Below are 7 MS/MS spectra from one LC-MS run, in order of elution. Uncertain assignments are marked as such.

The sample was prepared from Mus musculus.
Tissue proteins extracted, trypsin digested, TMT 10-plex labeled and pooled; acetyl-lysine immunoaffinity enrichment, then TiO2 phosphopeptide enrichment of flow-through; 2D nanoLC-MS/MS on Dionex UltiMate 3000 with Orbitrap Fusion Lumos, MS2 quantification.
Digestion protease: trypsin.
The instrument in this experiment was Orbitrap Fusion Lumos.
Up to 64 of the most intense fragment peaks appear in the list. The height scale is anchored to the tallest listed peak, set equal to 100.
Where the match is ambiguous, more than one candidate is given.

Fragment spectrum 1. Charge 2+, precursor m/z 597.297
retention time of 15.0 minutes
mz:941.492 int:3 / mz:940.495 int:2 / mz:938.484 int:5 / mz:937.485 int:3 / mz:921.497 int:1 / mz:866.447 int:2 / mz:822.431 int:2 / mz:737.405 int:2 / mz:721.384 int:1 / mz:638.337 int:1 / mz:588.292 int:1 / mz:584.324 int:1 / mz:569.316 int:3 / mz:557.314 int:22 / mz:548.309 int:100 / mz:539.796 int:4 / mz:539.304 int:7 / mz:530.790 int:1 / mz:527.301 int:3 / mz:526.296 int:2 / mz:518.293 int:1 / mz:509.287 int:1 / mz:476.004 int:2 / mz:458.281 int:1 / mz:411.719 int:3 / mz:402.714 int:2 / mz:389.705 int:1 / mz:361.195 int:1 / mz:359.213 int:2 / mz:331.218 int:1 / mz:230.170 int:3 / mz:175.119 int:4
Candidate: [TMT6plex]-EVS[Phospho]GHTVR
Probability: 99%
Modified residues: a TMT 6/10/11-plex tag on the N-terminus and phosphorylation on S3
Chemical formula: C44[13C]4H82N14[15N]O18P
Bonds covered: 4 of 7
Protein: SAFB-like transcription modulator (Sltm, Q8CH25)
Order not fixed by the main ion series: G4-V7
Annotation:
175.12: y_1
569.32: y_5
359.21: b_1
458.28: b_2
638.34: y_6-H3PO4
737.41: y_7-H3PO4
527.30: b_3-H3PO4
584.32: b_4-H3PO4
721.38: b_5-H3PO4
361.20: b_5-H3PO4++
822.43: b_6-H3PO4
411.72: b_6-H3PO4++
921.50: b_7-H3PO4
331.22: a_1
548.31: prec-H3PO4++
588.29: prec-H2O++
230.17: tag ion

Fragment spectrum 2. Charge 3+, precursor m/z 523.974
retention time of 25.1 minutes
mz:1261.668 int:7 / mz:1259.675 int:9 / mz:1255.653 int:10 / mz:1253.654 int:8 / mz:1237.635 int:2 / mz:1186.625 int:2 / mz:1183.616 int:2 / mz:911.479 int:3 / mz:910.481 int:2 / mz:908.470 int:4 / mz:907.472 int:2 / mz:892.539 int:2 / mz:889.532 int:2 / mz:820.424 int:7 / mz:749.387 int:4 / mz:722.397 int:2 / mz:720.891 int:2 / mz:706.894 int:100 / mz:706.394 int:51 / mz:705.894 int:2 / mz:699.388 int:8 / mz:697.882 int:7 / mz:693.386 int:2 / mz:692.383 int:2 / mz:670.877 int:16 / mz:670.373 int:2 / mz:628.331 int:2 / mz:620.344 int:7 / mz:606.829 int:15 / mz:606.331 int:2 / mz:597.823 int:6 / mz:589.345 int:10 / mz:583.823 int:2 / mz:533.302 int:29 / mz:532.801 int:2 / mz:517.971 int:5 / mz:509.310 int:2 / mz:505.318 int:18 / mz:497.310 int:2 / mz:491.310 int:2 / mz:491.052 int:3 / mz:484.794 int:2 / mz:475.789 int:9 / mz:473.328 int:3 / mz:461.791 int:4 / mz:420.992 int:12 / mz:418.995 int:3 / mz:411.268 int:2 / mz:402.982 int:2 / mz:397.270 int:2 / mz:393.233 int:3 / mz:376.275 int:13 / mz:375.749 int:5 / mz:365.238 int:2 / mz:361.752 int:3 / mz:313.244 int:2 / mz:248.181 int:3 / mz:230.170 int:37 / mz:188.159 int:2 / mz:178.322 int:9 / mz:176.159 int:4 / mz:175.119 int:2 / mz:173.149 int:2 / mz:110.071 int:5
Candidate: [TMT6plex]-YK[TMT6plex]AEDEK[TMT6plex]
Probability: 99%
Modified residues: a TMT 6/10/11-plex tag on the N-terminus, a TMT 6/10/11-plex tag on K2 and a TMT 6/10/11-plex tag on K7
Chemical formula: C62[13C]12H119N12[15N]3O21
Bonds covered: 6 of 6
Protein: Heat shock cognate 71 kDa protein (Hspa8, P63017)
Order not fixed by the main ion series: none
Annotation:
376.28: y_1
505.32: y_2
620.34: y_3
749.39: y_4
820.42: y_5
589.35: y_6++
393.23: b_1
375.75: b_2++
411.27: b_3++
475.79: b_4++
533.30: b_5++
597.82: b_6++
365.24: a_1
517.97: prec-H2O+++
230.17: tag ion

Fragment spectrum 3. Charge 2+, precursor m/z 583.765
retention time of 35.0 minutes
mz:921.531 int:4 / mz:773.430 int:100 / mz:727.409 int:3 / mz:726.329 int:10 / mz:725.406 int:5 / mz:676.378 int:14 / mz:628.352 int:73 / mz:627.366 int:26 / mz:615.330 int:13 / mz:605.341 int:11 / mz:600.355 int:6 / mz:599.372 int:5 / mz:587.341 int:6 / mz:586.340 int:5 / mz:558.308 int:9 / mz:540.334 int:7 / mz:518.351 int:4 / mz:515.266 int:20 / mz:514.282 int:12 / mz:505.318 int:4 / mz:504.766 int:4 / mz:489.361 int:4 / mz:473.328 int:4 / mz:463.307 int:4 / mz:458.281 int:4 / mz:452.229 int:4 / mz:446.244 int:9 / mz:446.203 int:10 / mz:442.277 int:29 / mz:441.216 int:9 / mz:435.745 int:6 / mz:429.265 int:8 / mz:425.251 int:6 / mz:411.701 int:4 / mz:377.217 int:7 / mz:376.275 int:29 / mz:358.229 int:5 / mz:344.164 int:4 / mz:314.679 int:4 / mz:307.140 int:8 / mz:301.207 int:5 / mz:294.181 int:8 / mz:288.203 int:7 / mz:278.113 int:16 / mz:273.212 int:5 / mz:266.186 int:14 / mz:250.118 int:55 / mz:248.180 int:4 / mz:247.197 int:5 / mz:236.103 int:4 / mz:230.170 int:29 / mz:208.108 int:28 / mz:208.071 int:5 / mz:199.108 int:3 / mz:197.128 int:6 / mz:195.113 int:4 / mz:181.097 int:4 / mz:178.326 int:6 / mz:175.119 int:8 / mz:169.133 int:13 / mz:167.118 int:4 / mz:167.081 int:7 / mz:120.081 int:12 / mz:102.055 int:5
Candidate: [Acetyl]-SS[Phospho]PPAYPGIR
Probability: 80%
Could also be: [Acetyl]-S[Phospho]SPPAYPGIR (prob. 20%)
Same sequence; the site is what is uncertain.
Protein: uridine/cytidine kinase (Uckl1, B7ZCR1)
Annotation under the best match:
175.12: y_1
288.20: y_2
442.28: y_4
605.34: y_5
676.38: y_6
773.43: y_7
435.75: y_8++
425.25: y_4-NH3
102.06: a_1

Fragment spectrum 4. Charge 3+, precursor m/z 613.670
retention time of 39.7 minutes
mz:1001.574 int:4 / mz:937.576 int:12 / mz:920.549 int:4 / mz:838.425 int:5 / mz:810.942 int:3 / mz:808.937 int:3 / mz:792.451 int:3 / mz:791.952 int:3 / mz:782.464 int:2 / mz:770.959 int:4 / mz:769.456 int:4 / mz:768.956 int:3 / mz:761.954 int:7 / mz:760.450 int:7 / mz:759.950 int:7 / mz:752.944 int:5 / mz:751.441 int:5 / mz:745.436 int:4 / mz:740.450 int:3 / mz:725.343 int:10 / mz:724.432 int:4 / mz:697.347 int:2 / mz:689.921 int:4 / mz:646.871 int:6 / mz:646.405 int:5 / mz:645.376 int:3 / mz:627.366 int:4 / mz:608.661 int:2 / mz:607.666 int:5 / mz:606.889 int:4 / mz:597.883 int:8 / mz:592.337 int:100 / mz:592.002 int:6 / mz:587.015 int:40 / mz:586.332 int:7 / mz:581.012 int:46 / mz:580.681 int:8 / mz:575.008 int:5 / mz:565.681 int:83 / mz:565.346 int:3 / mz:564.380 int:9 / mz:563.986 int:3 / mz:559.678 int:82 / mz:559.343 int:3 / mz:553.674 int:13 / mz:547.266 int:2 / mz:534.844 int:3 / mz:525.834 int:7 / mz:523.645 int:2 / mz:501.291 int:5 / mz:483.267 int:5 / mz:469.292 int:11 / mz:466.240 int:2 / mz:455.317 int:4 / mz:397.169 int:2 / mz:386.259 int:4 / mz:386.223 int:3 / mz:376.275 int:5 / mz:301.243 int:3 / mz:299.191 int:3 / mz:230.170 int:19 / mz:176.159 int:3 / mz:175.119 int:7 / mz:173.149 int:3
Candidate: [TMT6plex]-S[Phospho]SGALLPK[TMT6plex]PQM[Oxidation]R
Probability: 85%
Could also be: [TMT6plex]-SS[Phospho]GALLPK[TMT6plex]PQM[Oxidation]R (prob. 10%)
Same sequence; the site is what is uncertain.
Modified residues: a TMT 6/10/11-plex tag on the N-terminus, phosphorylation on S1, a TMT 6/10/11-plex tag on K8 and oxidation on M11
Chemical formula: C71[13C]8H138N19[15N]2O24PS
Bonds covered: 5 of 11
Protein: Cytochrome c oxidase subunit 6C (Cox6c, Q9CPQ1)
Order not fixed by the main ion series: S2-L5, P7-K8, P9-M11
Annotation under the best match:
175.12: y_1
547.27: y_4
1001.57: y_6
501.29: y_6++
397.17: b_1
725.34: b_5
838.43: b_6
646.87: b_8++
483.27: y_4-CH4SO
937.58: y_6-CH4SO
469.29: y_6-CH4SO++
386.22: b_2-H3PO4
627.37: b_5-H3PO4
740.45: b_6-H3PO4
597.88: b_8-H3PO4++
646.41: b_9-H3PO4++
697.35: a_5
581.01: prec-H3PO4+++
592.34: prec-CH4SO+++
607.67: prec-H2O+++
230.17: tag ion

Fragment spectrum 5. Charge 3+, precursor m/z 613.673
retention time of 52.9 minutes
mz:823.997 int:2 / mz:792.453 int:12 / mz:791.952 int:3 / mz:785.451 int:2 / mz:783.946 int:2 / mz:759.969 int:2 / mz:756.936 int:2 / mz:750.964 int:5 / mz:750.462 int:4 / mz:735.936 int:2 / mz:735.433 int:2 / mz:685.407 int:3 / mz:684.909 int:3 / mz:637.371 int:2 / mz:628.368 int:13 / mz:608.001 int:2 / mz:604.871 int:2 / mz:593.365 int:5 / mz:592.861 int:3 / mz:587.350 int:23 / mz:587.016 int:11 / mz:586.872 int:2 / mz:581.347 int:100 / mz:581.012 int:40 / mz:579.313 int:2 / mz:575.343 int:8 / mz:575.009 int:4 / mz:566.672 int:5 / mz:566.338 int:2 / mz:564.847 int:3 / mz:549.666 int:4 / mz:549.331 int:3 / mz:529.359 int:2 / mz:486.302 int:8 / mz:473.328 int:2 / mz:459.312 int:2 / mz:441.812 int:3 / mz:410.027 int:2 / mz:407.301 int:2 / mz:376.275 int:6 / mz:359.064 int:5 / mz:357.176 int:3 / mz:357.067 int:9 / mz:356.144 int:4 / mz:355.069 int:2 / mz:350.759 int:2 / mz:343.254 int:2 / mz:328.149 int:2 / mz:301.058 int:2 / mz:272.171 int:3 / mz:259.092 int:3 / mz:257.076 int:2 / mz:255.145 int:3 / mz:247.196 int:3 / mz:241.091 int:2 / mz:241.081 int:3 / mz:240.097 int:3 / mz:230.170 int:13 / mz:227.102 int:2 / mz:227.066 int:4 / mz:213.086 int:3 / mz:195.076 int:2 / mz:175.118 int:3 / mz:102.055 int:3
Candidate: [TMT6plex]-LK[TMT6plex]IS[Phospho]EEDLTPR
Probability: 99%
Modified residues: a TMT 6/10/11-plex tag on the N-terminus, a TMT 6/10/11-plex tag on K2 and phosphorylation on S4
Chemical formula: C72[13C]8H138N17[15N]2O27P
Bonds covered: 6 of 10
Protein: Protein FAM13A (Fam13a, Q8BGI4)
Order not fixed by the main ion series: S4-D7, L8-T9
Annotation:
175.12: y_1
272.17: y_2
486.30: y_4
343.25: b_1
350.76: b_2++
407.30: b_3++
255.15: y_2-NH3
357.18: y_6-NH3++
441.81: b_4-H3PO4++
628.37: b_7-H3PO4++
684.91: b_8-H3PO4++
735.43: b_9-H3PO4++
581.01: prec-H3PO4+++
608.00: prec-NH3+++
102.06: immonium E
230.17: tag ion
685.41: b_8-H3PO4++ 13C
735.94: b_9-H3PO4++ 13C

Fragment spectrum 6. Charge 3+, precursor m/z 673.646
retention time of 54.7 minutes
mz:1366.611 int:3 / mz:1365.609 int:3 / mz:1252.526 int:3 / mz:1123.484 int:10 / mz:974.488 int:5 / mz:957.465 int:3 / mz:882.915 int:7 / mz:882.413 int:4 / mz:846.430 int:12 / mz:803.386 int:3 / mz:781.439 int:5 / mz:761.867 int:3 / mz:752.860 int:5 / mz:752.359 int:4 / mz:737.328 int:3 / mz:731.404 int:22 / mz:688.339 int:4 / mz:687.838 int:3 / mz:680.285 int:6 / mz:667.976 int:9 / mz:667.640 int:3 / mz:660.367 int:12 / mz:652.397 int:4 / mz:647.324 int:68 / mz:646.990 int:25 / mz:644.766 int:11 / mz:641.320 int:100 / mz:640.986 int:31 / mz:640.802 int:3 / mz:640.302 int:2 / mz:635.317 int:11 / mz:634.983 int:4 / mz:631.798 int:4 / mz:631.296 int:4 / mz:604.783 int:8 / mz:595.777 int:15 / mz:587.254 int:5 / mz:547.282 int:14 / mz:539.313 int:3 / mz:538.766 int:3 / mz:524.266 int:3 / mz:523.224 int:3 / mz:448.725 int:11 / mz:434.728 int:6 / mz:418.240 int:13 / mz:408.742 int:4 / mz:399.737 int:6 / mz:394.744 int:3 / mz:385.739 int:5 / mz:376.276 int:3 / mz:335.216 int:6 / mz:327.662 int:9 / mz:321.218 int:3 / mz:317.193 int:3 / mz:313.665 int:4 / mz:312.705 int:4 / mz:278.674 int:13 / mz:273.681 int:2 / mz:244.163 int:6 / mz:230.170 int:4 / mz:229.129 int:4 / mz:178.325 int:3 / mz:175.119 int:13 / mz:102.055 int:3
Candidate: [TMT6plex]-TRS[Phospho]LEC[Methylthio]QDALETAAR
Probability: 90%
Could also be: [TMT6plex]-T[Phospho]RSLEC[Methylthio]QDALETAAR (prob. 5%)
Same sequence; the site is what is uncertain.
Modified residues: a TMT 6/10/11-plex tag on the N-terminus, phosphorylation on S3 and methylthio (MMTS) blocking on C6
Chemical formula: C75[13C]4H137N23[15N]O31PS2
Bonds covered: 12 of 14
Protein: ATP-binding cassette sub-family C member 5 (Abcc5, Q9R1X5)
Order not fixed by the main ion series: T1-R2
Annotation under the best match:
175.12: y_1
317.19: y_3
418.24: y_4
547.28: y_5
660.37: y_6
731.40: y_7
846.43: y_8
974.49: y_9
1123.48: y_10
1252.53: y_11
1365.61: y_12
244.16: b_2++
327.66: b_3++
448.73: b_5++
523.22: b_6++
587.25: b_7++
644.77: b_8++
680.29: b_9++
229.13: y_2-NH3
957.47: y_9-NH3
278.67: b_3-H3PO4++
335.22: b_4-H3PO4++
399.74: b_5-H3PO4++
595.78: b_8-H3PO4++
631.30: b_9-H3PO4++
687.84: b_10-H3PO4++
752.36: b_11-H3PO4++
640.99: prec-H3PO4+++
667.64: prec-H2O+++
667.98: prec-NH3+++
102.06: immonium E
230.17: tag ion
631.80: b_9-H3PO4++ 13C
688.34: b_10-H3PO4++ 13C
752.86: b_11-H3PO4++ 13C
1366.61: y_12 13C

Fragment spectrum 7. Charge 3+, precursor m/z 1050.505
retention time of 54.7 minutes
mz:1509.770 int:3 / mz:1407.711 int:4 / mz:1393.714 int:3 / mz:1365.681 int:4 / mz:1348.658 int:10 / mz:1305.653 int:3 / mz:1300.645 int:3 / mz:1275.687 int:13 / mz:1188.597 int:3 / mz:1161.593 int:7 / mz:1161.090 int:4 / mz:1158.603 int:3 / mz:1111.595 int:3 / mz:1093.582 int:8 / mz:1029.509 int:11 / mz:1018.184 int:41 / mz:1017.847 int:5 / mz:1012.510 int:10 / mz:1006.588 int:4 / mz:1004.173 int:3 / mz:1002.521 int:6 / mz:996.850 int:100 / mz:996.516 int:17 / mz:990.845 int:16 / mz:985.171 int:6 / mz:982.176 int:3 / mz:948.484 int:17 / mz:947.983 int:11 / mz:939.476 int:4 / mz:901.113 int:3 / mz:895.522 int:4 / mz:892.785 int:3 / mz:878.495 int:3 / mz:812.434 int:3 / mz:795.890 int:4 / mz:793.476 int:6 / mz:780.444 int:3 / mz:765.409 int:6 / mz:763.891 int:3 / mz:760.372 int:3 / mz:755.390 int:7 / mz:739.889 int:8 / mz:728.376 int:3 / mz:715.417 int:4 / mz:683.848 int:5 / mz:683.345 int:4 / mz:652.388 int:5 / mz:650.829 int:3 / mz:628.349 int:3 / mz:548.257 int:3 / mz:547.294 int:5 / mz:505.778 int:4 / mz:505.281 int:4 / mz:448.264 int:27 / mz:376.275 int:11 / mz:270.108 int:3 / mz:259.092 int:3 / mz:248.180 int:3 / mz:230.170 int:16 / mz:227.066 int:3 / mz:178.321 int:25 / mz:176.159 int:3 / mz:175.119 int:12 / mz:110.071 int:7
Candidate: [TMT6plex]-M[Oxidation]S[Phospho]REPTLDSISELPEEDSRVQHLR
Probability: 75%
Could also be: [TMT6plex]-M[Oxidation]SREPT[Phospho]LDSISELPEEDSRVQHLR (prob. 10%); other (prob. 15%)
Same sequence; the site is what is uncertain.
Protein: Obscurin (Obscn, A2AAJ9)
Annotation under the best match:
175.12: y_1
652.39: y_5
895.52: y_7
448.26: y_7++
505.78: y_8++
1365.68: y_11
683.35: y_11++
739.89: y_12++
947.98: y_16++
1161.09: y_20++
878.50: y_7-NH3
1348.66: y_11-NH3
795.89: y_13-NH3++
939.48: y_16-NH3++
1017.85: prec-H3PO4+++
110.07: immonium H
230.17: tag ion
683.85: y_11++ 13C
948.48: y_16++ 13C
1161.59: y_20++ 13C